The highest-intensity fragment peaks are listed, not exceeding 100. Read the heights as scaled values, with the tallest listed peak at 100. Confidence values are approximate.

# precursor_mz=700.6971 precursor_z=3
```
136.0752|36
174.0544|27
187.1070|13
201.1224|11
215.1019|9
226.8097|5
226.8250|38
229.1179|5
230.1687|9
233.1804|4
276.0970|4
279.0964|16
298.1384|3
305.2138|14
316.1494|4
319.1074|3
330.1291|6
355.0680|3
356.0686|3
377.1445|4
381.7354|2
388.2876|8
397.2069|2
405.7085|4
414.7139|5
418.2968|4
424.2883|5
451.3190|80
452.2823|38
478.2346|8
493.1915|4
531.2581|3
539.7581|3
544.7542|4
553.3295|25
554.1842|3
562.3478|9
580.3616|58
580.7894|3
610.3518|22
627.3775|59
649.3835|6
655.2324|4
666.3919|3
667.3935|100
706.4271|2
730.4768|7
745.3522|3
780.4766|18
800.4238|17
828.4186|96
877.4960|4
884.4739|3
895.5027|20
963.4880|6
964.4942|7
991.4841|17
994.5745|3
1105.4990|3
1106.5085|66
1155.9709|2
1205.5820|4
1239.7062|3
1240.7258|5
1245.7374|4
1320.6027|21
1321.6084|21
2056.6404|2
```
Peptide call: (tmtpro)-FTGW(diox)YDVDLSEK(tmtpro)
Estimated probability: 90%
Calculated mass: 2099.0708 Da | Matched intensity: 77% | Bond coverage: 11 of 11 | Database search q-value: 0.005 | Stretches of unproven order: none
Peak annotations: 136.08 = imm(Y), 187.11 = internal-DV-28, 201.12 = internal-LS, 215.10 = internal-DV, 229.12 = internal-DL, 276.10 = internal-GW(diox), 279.10 = internal-YD, 298.14 = internal-DLS-18, 305.21 = intact tag, 316.15 = internal-DLS, 330.13 = internal-DVD, 377.14 = internal-TGW(diox), 381.74 = y4-18^2, 424.29 = a1, 451.32 = y1, 452.28 = b1, 493.19 = internal-YDVD, 553.33 = b2, 554.18 = internal-GW(diox)YD, 562.35 = y2-18, 580.36 = y2, 610.35 = b3, 649.38 = y3-18, 667.39 = y3, 780.48 = y4, 800.42 = a4, 828.42 = b4, 877.50 = y5-18, 895.50 = y5, 963.49 = a5, 964.49 = a5 M+1, 991.48 = b5, 994.57 = y6, 1106.51 = b6, 1205.58 = b7, 1320.60 = b8, 1321.61 = b8 M+1

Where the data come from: For digestion, trypsin was used. Acquisition instrument: Orbitrap Fusion Lumos.